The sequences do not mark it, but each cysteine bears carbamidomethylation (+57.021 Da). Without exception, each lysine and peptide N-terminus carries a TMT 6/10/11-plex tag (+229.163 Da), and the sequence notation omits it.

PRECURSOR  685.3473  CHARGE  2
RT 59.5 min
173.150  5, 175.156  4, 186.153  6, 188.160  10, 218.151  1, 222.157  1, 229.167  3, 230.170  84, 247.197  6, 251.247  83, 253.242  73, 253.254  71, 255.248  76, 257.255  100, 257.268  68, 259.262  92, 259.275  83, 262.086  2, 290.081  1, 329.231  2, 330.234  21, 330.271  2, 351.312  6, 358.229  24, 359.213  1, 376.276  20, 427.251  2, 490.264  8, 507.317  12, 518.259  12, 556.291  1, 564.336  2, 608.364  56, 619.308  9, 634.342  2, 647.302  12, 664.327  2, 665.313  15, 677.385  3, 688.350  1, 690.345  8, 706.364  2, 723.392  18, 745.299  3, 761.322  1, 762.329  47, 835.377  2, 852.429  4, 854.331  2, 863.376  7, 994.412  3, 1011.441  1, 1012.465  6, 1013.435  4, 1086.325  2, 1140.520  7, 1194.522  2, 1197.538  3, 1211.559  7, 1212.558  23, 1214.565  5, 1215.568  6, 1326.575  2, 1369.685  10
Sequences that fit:
1. QCEN[+0.9840]TMK (0.99)
Mods: deamidation on N4
Chemical formula: C50[13C]8H98N12[15N]2O19S2
Intensity explained: 31%
Backbone bonds with an ion: 6 of 6
Measured neutral mass: 1368.680 Da
Annotation:
173.150  5 <?>, 175.156  4 <?>, 186.153  6 <?>, 188.160  10 <?>, 218.151  1 <?>, 222.157  1 <?>, 229.167  3 <?>, 230.170  84 <whole tag>, 247.197  6 <?>, 251.247  83 <?>, 253.242  73 <?>, 253.254  71 <?>, 255.248  76 <?>, 257.255  100 <?>, 257.268  68 <?>, 259.262  92 <?>, 259.275  83 <?>, 262.086  2 <?>, 290.081  1 <?>, 329.231  2 <?>, 330.234  21 <a1>, 330.271  2 <?>, 351.312  6 <?>, 358.229  24 <b1>, 359.213  1 <?>, 376.276  20 <y1>, 427.251  2 <?>, 490.264  8 <a2>, 507.317  12 <y2>, 518.259  12 <b2>, 556.291  1 <?>, 564.336  2 <?>, 608.364  56 <y3>, 619.308  9 <a3>, 634.342  2 <?>, 647.302  12 <b3>, 664.327  2 <?>, 665.313  15 <?>, 677.385  3 <?>, 688.350  1 <?>, 690.345  8 <?>, 706.364  2 <y4-17>, 723.392  18 <y4>, 745.299  3 <b4-17>, 761.322  1 <?>, 762.329  47 <b4>, 835.377  2 <a5>, 852.429  4 <y5>, 854.331  2 <?>, 863.376  7 <b5>, 994.412  3 <b6>, 1011.441  1 <?>, 1012.465  6 <y6>, 1013.435  4 <?>, 1086.325  2 <?>, 1140.520  7 <?>, 1194.522  2 <?>, 1197.538  3 <?>, 1211.559  7 <?>, 1212.558  23 <?>, 1214.565  5 <?>, 1215.568  6 <?>, 1326.575  2 <?>, 1369.685  10 <precursor>

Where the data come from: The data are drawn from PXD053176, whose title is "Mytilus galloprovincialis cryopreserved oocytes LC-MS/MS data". Source organism: Mytilus galloprovincialis. The sample: material: oocytes; multiplexed conditions: seawater control, DMSO 1.5 M, ethylene glycol 1.5 M, each cryoprotectant with flash freezing or monitored slow freezing; fraction: 2. Proteins were digested with trypsin. The mass spectrometer used for acquisition was LTQ Orbitrap Elite.